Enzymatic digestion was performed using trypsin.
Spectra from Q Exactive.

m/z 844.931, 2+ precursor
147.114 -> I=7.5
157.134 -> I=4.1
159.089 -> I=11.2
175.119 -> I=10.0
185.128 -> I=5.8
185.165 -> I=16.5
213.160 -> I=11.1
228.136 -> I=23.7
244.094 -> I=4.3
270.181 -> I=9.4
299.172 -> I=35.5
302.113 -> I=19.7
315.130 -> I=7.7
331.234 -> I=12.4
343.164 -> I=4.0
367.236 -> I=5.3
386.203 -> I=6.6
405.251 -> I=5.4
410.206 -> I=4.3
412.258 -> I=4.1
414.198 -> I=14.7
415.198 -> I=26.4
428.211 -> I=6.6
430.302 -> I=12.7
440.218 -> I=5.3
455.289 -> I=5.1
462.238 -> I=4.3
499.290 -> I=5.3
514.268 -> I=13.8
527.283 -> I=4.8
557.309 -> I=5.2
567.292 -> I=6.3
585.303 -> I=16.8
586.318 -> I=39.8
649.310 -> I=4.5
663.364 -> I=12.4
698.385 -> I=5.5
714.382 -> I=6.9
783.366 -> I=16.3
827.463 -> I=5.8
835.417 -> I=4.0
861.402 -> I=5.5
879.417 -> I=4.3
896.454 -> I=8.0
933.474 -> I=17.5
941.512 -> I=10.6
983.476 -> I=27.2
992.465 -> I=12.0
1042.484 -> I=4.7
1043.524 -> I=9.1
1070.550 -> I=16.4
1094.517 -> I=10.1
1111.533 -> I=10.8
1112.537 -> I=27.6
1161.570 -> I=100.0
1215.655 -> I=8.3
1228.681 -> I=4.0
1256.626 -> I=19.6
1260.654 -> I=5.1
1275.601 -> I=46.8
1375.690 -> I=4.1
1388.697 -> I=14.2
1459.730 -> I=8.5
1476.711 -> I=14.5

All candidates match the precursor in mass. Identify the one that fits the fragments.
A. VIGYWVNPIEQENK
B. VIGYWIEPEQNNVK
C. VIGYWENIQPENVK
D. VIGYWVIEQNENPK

Best fit: C

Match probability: 99%
Fragment annotation: y1 at 147.114, immonium W at 159.089, a2 at 185.165, b2 at 213.160, b3 at 270.181, internal-ENV at 343.164, internal-PENV at 440.218, y5 at 586.318, y6 at 714.382, y7 at 827.463, y8 at 941.512, y9 at 1070.550, y10 at 1256.626, y12 at 1476.711